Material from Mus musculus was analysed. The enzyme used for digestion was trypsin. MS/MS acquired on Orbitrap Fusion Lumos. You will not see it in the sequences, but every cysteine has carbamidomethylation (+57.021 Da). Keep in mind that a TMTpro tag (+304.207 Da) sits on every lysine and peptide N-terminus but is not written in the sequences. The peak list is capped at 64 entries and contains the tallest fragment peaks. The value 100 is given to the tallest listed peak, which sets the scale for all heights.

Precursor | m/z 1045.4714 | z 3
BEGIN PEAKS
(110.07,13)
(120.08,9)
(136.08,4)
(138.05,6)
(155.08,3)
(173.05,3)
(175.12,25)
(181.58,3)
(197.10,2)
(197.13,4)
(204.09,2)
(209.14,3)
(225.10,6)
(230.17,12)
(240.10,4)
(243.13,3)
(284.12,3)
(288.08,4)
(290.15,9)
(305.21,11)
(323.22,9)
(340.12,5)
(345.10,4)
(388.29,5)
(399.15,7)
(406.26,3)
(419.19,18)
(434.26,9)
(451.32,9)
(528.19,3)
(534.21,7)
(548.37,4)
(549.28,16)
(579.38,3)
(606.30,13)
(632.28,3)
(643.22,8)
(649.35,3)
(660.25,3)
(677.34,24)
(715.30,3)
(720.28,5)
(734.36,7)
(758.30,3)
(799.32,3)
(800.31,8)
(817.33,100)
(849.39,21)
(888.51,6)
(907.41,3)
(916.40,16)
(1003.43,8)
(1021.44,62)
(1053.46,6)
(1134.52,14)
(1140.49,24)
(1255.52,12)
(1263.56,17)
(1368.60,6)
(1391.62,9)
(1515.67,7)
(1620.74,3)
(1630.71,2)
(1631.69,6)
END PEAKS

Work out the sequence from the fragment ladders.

For precursor m/z 1045.4714 and charge 3+: neutral mass 3133.392 Da.

Take water plus a proton (19.018) as the start and read the y series from the C-terminus:
y1 175.12: +156.10 = R
y2 290.15: +115.03 = D
y3 419.19: +129.04 = E
y4 534.21: +115.02 = D
y(n) 720.28: +186.07 = a gap, perhaps W, or A + D, or E + G
y(n) 817.33: +97.05 = P
y(n) 916.40: +99.07 = V
y(n) 1053.46: +137.06 = H
y(n) 1140.49: +87.03 = S
y(n) 1255.52: +115.03 = D
y(n) 1368.60: +113.08 = L/I
y(n) 1515.67: +147.07 = F
y(n) 1630.71: +115.04 = D
From the last y ion up to MH+: 1503.69 = a gap, not read here

The b ions, taken from the N-terminus, build up from a proton (1.007):
b1 434.26: +433.25 = E with the terminal +304.21
b2 549.28: +115.02 = D
b3 606.30: +57.02 = G
b4 677.34: +71.04 = A
b5 734.36: +57.02 = G
b6 849.39: +115.03 = D
b8 1021.44: +172.05 = a gap, perhaps D + G
b9 1134.52: +113.08 = L/I
b10 1263.56: +129.04 = E
b11 1391.62: +128.06 = Q

Across the two ladders, b 1391.62 to the complement of y 1630.71: 113.08 = L/I

That gives EDGAGD{172.05}LEQLDFLDSHVP{186.07}DEDR; these steps do not settle the rest. Leu and Ile weigh the same, so both are written L.

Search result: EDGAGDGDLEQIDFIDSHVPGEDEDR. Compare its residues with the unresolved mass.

172.05 Da is GD, whose residues add up to 172.048.
186.07 Da is GE, whose residues add up to 186.064.
Calculated mass 3133.392 Da; observed 3133.392 Da.

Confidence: 99%
Annotated peaks: 175.12: y1 | 290.15: y2 | 419.19: y3 | 534.21: y4 | 720.28: y6 | 817.33: y7 | 916.40: y8 | 1053.46: y9 | 1140.49: y10 | 1255.52: y11 | 1368.60: y12 | 1515.67: y13 | 1630.71: y14 | 434.26: b1 | 549.28: b2 | 606.30: b3 | 677.34: b4 | 734.36: b5 | 849.39: b6 | 1021.44: b8 | 1134.52: b9 | 1263.56: b10 | 1391.62: b11 | 799.32: y7-H2O | 800.31: y7-NH3 | 1003.43: b8-H2O | 406.26: a1 | 649.35: a4 | 155.08: int(PG) | 173.05: int(DG) | 197.10: int(SH-CO) | 197.13: int(VP) | 225.10: int(SH) | 243.13: int(LE) | 284.12: int(PGE) | 288.08: int(DGD) | 340.12: int(DSH) | 345.10: int(GDGD) | 399.15: int(PGED) | 528.19: int(PGEDE) | 643.22: int(PGEDED) | 110.07: immonium H | 120.08: immonium F | 305.21: tag ion